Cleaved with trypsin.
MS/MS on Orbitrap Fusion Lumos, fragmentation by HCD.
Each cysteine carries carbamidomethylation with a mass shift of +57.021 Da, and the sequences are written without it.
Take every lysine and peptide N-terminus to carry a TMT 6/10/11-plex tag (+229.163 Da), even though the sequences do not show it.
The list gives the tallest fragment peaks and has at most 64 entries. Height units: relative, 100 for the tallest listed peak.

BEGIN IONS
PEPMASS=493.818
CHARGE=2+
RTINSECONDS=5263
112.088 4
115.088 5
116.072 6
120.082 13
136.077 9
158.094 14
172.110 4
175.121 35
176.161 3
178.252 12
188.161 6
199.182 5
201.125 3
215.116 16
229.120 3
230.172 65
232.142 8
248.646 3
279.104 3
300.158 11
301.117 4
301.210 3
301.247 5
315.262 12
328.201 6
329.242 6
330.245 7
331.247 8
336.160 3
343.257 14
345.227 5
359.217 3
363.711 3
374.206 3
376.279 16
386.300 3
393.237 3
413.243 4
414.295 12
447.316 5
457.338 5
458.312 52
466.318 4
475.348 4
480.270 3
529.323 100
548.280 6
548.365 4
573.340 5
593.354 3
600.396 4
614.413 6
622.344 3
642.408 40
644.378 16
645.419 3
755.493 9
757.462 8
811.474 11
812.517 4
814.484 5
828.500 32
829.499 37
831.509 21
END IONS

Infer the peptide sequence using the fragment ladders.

The precursor appears at m/z 493.818 with charge 2+; its neutral mass is 985.621 Da.

y series, read from the C-terminus, beginning at water plus a proton (19.018):
y1 175.121: +156.103 = R
y2 232.142: +57.021 = G
y3 345.227: +113.085 = L/I
y4 458.312: +113.085 = L/I
y5 573.340: +115.028 = D
y6 644.378: +71.038 = A
The last y ion falls 342.25 short of MH+, which corresponds to L/I with the terminal +229.16

b series, N-terminal end first, starting from the mass of a proton (1.007):
b1 343.257: +342.250 = L/I with the terminal +229.16
b2 414.295: +71.038 = A
b3 529.323: +115.028 = D
b4 642.408: +113.085 = L/I
b5 755.493: +113.085 = L/I
b6 812.517: +57.024 = G
Subtract the last b ion from the whole peptide (MH+, less water): 156.10 = R

The spectrum matches LADIIGR, whose calculated mass is 985.612 Da. These steps cannot tell L from I.

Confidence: 99%
Peaks accounted for: 112.088 (imm. R-17), 158.094 (y(1)-17), 175.121 (y(1)), 201.125 (DI-28 internal), 215.116 (y(2)-17), 229.120 (DI internal), 230.172 (cleaved tag), 232.142 (y(2)), 300.158 (ADI internal), 315.262 (a(1)), 328.201 (y(3)-17), 343.257 (b(1)), 345.227 (y(3)), 386.300 (a(2)), 413.243 (ADII internal), 414.295 (b(2)), 458.312 (y(4)), 529.323 (b(3)), 573.340 (y(5)), 614.413 (a(4)), 642.408 (b(4)), 644.378 (y(6)), 755.493 (b(5)), 812.517 (b(6))